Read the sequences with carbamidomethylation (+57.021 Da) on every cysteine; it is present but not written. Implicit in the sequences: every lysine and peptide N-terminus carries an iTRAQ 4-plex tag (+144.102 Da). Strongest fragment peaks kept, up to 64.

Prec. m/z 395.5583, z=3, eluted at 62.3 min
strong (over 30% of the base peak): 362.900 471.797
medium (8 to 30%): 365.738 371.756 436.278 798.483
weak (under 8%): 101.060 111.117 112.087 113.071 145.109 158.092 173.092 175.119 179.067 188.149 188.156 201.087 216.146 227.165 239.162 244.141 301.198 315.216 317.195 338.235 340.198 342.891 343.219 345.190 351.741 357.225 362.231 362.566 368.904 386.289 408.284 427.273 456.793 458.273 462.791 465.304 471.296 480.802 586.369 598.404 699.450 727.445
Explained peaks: R-NH3 immonium 112.087, intact tag 145.109, y1-NH3 158.092, y1 175.119, a1 188.149, b1 216.146, y2-H3PO4 244.141, y4-H3PO4^2 315.216, a2 317.195, b2 345.190, y3-H3PO4 357.225, precursor-H3PO4^3 362.900, b4^2 365.738, y5-H3PO4^2 371.756, internal LK 386.289, y6-H3PO4^2 436.278, b6-H3PO4^2 456.793, b3 458.273
Top hit: AELKLS(ph)R, 99%
Elemental formula: C43[13C]6H90N13[15N]2O16P; Monoisotopic mass: 1183.6570 Da; Error: -3.3 ppm; Intensity explained: 53%; Backbone bonds with an ion: 5 of 6; Neutral mass: 1183.653 Da; Order not shown by the fragments: L5-S6

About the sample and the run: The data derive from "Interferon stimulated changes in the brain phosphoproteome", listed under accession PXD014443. The sample was obtained from Mus musculus. Recorded for this sample: material: primary astrocytes; extract: singly phosphorylated peptides; fraction: 2. Proteolytic enzyme: trypsin. Recorded on Q Exactive.